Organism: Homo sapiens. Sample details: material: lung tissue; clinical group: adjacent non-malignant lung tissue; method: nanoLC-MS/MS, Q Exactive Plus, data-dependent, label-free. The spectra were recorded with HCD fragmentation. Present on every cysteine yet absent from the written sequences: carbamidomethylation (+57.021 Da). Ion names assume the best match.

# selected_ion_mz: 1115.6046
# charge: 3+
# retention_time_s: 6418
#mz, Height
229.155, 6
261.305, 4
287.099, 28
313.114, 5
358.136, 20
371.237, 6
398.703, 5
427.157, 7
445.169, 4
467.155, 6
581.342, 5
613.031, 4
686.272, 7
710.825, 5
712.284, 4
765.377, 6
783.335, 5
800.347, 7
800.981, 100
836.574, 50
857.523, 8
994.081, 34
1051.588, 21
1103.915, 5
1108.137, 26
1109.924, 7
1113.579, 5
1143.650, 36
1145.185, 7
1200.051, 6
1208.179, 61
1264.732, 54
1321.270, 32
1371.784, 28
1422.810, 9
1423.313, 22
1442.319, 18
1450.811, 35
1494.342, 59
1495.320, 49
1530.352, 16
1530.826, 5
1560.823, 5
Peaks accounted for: 800.981: y14++; 1208.179: y21++; 1494.342: y27++; 836.574: y7+; 1143.650: y20++; 1450.811: y26++; 994.081: y17++; 1321.270: y23++; 1371.784: y24++; 287.099: b3+; 1108.137: y19++; 1051.588: y18++; 358.136: b4+; 1442.319: y26-NH3++; 857.523: y15++; 427.157: b5-H2O+; 800.347: b9-NH3+; 1109.924: precursor-NH3+++; 686.272: b8-H2O+; 229.155: y2+; 445.169: b5+
Peptide candidates: {"DGNASGTTLLEALDCILPPTRPTDKPLRLPL": "99%"}
Elemental formula: C146H246N40O47S
Stretches of unproven order: D1-N3, G6-T7, C15-I16, P18-D24, K25-L29, P30-L31